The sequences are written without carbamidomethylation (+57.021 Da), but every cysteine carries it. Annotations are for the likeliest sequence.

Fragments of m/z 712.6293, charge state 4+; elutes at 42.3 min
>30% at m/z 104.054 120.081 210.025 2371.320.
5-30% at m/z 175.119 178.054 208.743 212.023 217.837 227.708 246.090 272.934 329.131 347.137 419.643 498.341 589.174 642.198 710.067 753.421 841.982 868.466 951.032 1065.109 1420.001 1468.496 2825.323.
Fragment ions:
* 175.119 = y1 +R
* 498.341 = y4 +PLL
* 841.982 = y14^2
* 951.032 = y16^2 +FA
* 710.067 = y18^3 +NL
* 246.090 = b2 +MN
* 347.137 = b3 +T
* 329.131 = b3-H2O
* 104.054 = Imm-M
* 120.081 = Imm-F
Best candidate: MNTMIENLFAHIQHEEGKLLPLLR - probable
Modifications: none; Chemical formula: C127H207N35O35S2; Bonds covered: 7 of 23; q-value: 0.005; Protein: Hemerythrin hhe cation binding subfamily protein (ACA1_272250, L8HFD2); Protein's organism: Acanthamoeba castellanii; Residues whose order the peaks leave open: M1-N2, M4-E6, N7-L8, F9-A10, H11-L20, P21-L23

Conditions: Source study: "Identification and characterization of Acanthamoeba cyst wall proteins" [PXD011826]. The origin of the sample is Acanthamoeba castellanii str. Neff. The sample: strain: Neff; material: purified mature cyst walls. The digestion used trypsin.